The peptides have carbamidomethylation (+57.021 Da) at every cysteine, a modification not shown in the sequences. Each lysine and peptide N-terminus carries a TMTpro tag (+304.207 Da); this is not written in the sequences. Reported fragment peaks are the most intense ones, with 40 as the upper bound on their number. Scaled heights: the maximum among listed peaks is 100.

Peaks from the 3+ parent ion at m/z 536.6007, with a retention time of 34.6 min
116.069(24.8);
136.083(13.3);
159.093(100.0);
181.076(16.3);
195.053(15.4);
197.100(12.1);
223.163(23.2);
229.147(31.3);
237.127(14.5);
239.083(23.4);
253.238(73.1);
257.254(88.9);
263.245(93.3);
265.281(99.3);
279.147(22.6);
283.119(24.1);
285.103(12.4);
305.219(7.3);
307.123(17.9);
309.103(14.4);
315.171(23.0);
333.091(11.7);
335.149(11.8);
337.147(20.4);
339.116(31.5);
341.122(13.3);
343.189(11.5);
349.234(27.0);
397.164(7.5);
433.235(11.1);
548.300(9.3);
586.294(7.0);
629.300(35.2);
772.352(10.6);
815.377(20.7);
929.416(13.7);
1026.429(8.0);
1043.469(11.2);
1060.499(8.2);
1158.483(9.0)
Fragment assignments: y_8+ 1060.499, b_2+ 548.300, y_5-NH3+ 629.300, y_6-NH3+ 815.377, y_7-NH3+ 929.416, y_8-NH3+ 1043.469, y_9-NH3+ 1158.483, Imm-W 159.093
Plausible peptides:
- QDNNWGREER | about even
Precursor neutral mass: 1606.780 Da

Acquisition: The biological source of the sample is Cricetulus griseus. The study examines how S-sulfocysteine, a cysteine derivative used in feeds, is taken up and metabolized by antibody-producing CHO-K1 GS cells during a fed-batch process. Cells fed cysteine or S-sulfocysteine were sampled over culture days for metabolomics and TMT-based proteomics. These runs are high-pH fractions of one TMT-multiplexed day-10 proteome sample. Sample conditions: run type: fraction series; strain: CHO-K1 GS; material: cells; extract: tryptic peptides, high pH reversed-phase fraction; fraction: fraction 1. The enzyme used for digestion was trypsin. Mass spectrometer used: timsTOF Pro.